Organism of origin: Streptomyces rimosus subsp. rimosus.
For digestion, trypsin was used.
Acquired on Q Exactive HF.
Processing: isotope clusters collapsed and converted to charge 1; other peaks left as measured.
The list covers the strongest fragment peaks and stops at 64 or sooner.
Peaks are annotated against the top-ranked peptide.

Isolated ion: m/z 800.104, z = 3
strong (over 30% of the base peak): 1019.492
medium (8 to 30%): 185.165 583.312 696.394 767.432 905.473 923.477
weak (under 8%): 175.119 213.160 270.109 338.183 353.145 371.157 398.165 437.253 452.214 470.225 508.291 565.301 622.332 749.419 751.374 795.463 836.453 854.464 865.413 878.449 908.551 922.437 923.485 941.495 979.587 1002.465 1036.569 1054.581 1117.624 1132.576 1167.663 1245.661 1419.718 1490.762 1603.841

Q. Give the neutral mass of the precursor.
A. 2397.290 Da; that is (m/z − 1.00728) times 3.

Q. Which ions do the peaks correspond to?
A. 1019.492 (y(9)), 185.165 (a(2)), 583.312 (b(6)), 1132.576 (y(10)), 1002.465 (y(9)-NH3), 213.160 (b(2)), 922.437 (y(8)), 470.225 (internal PGDTV), 622.332 (y(5)), 270.109 (internal PGD), 865.413 (y(7)), 175.119 (y(1)), 1419.718 (y(13)), 795.463 (b(8)), 371.157 (internal PGDT), 1490.762 (y(14)), 751.374 (y(6)), 508.291 (y(4)), 338.183 (y(2)), 1245.661 (y(11)), 1603.841 (y(15)), 565.301 (b(6)-H2O), 908.551 (b(9)), 437.253 (y(3)), 398.165 (internal PGNE), 979.587 (b(10))

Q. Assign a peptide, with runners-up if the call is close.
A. IVPGDTVILASSLIPGNENAVYR (firm, 98%)

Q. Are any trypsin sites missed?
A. No missed cleavages.